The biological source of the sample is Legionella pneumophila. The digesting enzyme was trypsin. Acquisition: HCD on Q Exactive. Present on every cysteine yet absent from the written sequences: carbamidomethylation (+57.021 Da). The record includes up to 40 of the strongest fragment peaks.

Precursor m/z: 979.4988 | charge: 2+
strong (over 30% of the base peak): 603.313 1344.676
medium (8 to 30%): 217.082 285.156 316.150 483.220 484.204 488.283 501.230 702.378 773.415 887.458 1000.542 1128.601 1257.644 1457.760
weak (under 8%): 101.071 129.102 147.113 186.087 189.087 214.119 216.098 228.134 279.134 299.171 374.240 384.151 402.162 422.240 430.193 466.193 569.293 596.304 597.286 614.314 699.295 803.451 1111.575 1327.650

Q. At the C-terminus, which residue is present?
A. K, lysine.

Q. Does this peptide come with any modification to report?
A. Yes, it carries deamidation on N14.

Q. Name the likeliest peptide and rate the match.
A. SEVNALSEQINAVN[+0.9840]NNIK, probability 0.95

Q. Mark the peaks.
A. 101.071: imm Q; 129.102: y1-H2O; 147.113: y1; 186.087: int NA; 189.087: a2; 214.119: int VN; 217.082: b2; 228.134: int IN; 285.156: int VNA; 299.171: int NAL; 316.150: b3; 374.240: y3; 430.193: b4; 483.220: b5-H2O; 484.204: b5-NH3; 488.283: y4; 501.230: b5; 596.304: b6-H2O; 597.286: b6-NH3; 603.313: y5; 614.314: b6; 702.378: y6; 773.415: y7; 887.458: y8; 1000.542: y9; 1111.575: y10-NH3; 1128.601: y10; 1257.644: y11; 1327.650: y12-NH3; 1344.676: y12; 1457.760: y13

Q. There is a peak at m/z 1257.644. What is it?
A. Assignment for m/z 1257.644: y11, i.e. the last 11 residues (EQINAVNNNIK), charge 1+.

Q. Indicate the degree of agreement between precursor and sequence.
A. Theory gives m/z 979.4949; the error is then +4.0 ppm.